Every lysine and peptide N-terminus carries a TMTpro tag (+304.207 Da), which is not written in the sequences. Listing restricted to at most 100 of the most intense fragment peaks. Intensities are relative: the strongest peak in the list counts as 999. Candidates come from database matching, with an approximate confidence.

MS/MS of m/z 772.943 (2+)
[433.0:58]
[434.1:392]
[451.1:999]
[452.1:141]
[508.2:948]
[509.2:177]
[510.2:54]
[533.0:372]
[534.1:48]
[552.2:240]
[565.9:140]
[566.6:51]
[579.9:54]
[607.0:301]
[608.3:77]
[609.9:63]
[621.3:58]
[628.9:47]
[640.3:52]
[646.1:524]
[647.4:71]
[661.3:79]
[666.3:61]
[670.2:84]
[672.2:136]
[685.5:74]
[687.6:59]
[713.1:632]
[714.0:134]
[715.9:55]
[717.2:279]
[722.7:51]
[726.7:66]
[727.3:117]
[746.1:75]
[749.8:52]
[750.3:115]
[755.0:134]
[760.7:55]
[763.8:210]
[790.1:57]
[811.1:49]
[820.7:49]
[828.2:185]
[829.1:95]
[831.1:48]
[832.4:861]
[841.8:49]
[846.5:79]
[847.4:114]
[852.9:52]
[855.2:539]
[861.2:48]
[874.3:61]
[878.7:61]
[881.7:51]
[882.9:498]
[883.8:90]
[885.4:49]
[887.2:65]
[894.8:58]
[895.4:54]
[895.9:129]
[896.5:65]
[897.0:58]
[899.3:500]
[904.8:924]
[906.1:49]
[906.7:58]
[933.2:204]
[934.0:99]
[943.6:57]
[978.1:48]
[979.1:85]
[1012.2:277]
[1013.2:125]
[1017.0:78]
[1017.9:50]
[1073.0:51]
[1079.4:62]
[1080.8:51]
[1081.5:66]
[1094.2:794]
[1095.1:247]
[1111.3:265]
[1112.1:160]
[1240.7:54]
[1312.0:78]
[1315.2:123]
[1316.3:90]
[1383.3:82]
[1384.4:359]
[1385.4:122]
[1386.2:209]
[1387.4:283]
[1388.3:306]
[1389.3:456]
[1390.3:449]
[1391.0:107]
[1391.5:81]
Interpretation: EVIADFDK (confident, 99%)
Chemical formula: C58[13C]14H115N11[15N]4O21 | Cleavages seen: 7 of 7 | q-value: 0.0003
Marked peaks: 451.1 (y1 +K) | 565.9 (y2 +D) | 713.1 (y3 +F) | 828.2 (y4 +D) | 899.3 (y5 +A) | 1012.2 (y6 +I) | 1111.3 (y7 +V) | 434.1 (b1 +E) | 533.0 (b2 +V) | 646.1 (b3 +I) | 717.2 (b4 +A) | 832.4 (b5 +D) | 1094.2 (b7 +FD) | 433.0 (y1-H2O) | 811.1 (y4-NH3) | 763.8 (precursor-H2O^2) | 452.1 (y1 iso1) | 534.1 (b2 iso1) | 714.0 (y3 iso1) | 829.1 (y4 iso1) | 1013.2 (y6 iso1) | 1095.1 (b7 iso1) | 1112.1 (y7 iso1)

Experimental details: The sample material stems from Bacillus phage SPO1. Conditions of this sample: material: phage-infected cell lysate; extract: soluble protein after heat treatment (PISA); multiplexed conditions: buffer control, 3′3′-cGAMP 200 µM, 3′3′-cGG 200 µM; heat gradient 48–58 °C. Digestion protease: trypsin. The peptide ions were fragmented by CID; the mass spectrometer was Orbitrap Eclipse. Fragment m/z values are accurate only to about 0.5.